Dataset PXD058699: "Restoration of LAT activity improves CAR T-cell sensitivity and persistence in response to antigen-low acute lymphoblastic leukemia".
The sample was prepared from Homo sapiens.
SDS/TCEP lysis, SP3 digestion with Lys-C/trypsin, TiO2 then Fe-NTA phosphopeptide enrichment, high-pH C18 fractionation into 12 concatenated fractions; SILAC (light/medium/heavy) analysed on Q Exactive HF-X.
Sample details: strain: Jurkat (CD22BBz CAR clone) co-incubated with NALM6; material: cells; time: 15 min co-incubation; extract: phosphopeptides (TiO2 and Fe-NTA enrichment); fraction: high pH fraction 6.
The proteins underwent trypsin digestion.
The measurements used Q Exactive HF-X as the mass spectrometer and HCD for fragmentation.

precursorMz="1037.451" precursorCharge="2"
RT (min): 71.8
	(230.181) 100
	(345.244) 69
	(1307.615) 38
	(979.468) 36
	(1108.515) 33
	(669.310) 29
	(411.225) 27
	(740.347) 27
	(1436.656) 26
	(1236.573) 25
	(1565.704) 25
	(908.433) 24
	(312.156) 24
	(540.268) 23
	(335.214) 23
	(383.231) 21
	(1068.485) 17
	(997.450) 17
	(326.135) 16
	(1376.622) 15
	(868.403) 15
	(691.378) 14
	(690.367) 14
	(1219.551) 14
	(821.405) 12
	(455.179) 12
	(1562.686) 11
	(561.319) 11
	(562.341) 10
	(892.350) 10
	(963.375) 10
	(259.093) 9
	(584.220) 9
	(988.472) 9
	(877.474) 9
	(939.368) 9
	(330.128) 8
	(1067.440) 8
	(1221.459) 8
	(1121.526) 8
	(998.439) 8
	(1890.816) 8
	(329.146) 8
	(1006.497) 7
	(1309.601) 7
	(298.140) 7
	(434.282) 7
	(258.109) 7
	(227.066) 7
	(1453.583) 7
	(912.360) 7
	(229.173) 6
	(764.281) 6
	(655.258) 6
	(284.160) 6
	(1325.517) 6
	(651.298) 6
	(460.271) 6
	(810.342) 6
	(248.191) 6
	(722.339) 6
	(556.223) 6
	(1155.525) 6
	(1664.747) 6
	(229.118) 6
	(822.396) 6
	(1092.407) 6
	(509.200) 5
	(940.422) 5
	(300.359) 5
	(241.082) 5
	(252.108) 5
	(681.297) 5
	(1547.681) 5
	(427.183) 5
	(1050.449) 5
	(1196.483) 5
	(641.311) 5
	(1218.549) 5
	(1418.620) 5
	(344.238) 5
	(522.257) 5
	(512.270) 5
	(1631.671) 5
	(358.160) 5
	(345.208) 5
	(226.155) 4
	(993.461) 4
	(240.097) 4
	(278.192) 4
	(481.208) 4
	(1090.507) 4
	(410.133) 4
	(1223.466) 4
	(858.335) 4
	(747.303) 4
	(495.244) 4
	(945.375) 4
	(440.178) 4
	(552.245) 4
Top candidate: LS[+79.9663]EVEEAQEASMETDPK[+4.0251]P
Confidence in the match: 99%
Chemical formula: C82H129[2H]4N20O38PS | Matched intensity: 62% | Bond coverage: 14 of 17 | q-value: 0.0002 | Protein: THO complex subunit 7 (THOC7, Q6I9Y2) | Precursor neutral mass: 2072.887 Da
Peak labels:
- 229.118: EV internal
- 230.181: y2-H2O
- 240.097: QE-H2O internal
- 241.082: EE-H2O internal
- 248.191: y2
- 258.109: QE internal
- 259.093: EE internal
- 312.156: b3-H3PO4
- 329.146: EAQ internal
- 330.128: EEA internal
- 345.208: DPK[+4.0251] internal
- 345.244: y3
- 358.160: EVE internal
- 410.133: b3
- 411.225: b4-H3PO4
- 460.271: y4
- 481.208: a4
- 509.200: b4
- 540.268: b5-H3PO4
- 561.319: y5
- 669.310: b6-H3PO4
- 690.367: y6
- 740.347: b7-H3PO4
- 821.405: y7
- 868.403: b8-H3PO4
- 908.433: y8
- 979.468: y9
- 997.450: b9-H3PO4
- 1068.485: b10-H3PO4
- 1090.507: y10-H2O
- 1108.515: y10
- 1155.525: b11-H3PO4
- 1219.551: y11-NH3
- 1236.573: y11
- 1307.615: y12
- 1436.656: y13
- 1547.681: y14-H2O
- 1565.704: y14
- 1631.671: b15-H3PO4